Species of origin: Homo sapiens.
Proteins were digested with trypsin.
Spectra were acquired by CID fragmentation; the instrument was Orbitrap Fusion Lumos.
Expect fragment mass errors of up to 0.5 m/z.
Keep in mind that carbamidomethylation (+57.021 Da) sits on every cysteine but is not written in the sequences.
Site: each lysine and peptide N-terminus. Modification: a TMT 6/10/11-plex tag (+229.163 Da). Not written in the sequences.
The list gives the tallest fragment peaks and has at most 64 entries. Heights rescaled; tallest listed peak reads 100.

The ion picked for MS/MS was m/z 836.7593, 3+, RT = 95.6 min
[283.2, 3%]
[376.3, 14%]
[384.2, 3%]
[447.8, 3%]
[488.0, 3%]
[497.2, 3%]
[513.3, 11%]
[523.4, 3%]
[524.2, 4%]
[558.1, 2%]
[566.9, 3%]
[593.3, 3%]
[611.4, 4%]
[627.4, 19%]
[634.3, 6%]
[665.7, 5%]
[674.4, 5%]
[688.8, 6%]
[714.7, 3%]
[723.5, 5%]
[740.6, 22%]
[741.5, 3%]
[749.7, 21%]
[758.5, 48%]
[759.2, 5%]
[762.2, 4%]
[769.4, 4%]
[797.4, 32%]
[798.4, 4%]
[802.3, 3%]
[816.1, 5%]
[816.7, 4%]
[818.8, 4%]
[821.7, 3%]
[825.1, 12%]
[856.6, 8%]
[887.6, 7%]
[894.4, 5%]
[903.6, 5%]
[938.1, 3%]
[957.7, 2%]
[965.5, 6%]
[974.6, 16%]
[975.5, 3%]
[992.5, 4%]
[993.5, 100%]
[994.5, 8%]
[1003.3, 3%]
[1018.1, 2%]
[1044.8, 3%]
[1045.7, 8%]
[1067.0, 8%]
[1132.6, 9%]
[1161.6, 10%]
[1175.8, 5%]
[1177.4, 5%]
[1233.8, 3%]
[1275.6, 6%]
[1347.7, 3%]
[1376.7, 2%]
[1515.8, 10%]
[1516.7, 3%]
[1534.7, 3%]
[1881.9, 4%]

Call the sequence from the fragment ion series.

The precursor ion (m/z 836.7593, charge 3+) has a neutral mass of 2507.256 Da.

y ladder from the C-terminus, baseline water + proton = 19.018:
y1 376.3: +357.3 = K(+229.16)
y2 513.3: +137.0 = H
y3 627.4: +114.1 = N
y4 740.6: +113.2 = L/I
y5 887.6: +147.0 = F
y6 974.6: +87.0 = S
y7 1045.7: +71.1 = A
y8 1132.6: +86.9 = S
y9 1233.8: +101.2 = T
y10 1347.7: +113.9 = N
y12 1515.8: +168.1 = perhaps A + P (order unknown)
Last y ion to MH+: 992.5 = a gap, left open

b series, read from the N-terminus, starting from a proton (1.007):
b? 634.3: +633.3 = a gap, left open
b? 797.4: +163.1 = Y
b? 894.4: +97.0 = P
b? 993.5: +99.1 = V
b? 1161.6: +168.1 = perhaps A + P (order unknown)
b? 1275.6: +114.0 = N
b? 1376.7: +101.1 = T
b? 1534.7: +158.0 = perhaps A + S, or G + T (order unknown)
b? 1881.9: +347.2 = a gap, left open
Between the last b ion and the whole peptide (MH+ - H2O): 608.4 = a gap, left open

Partial sequence: (633.3 Da)YPV(168.1 Da)NTSASFLNHK. L is written for L/I.

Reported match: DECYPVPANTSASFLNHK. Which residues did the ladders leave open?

[TMT6plex]-DEC[Carbamidomethyl] accounts for the 633.3 gap (calc. 633.263).
PA accounts for the 168.1 gap (calc. 168.090).
Peptide mass: 2507.252 Da (calculated).

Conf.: 99%
Interpreted peaks: 376.3: y1, 488.0: y6++, 513.3: y2, 523.4: y7++, 566.9: y8++, 627.4: y3, 634.3: b3, 674.4: y10++, 688.8: b10++, 740.6: y4, 741.5: y4 isotope, 749.7: y12-H2O++ or y12-NH3++, 758.5: y12++, 769.4: a4, 797.4: b4, 798.4: b4 isotope, 856.6: y14++, 887.6: y5, 894.4: b5, 938.1: y15++, 957.7: y6-NH3, 965.5: a6, 974.6: y6, 993.5: b6, 994.5: b6 isotope, 1018.1: y16++, 1045.7: y7, 1067.0: b17++, 1132.6: y8, 1161.6: b8, 1233.8: y9, 1275.6: b9, 1347.7: y10, 1376.7: b10, 1515.8: y12, 1534.7: b12, 1881.9: b15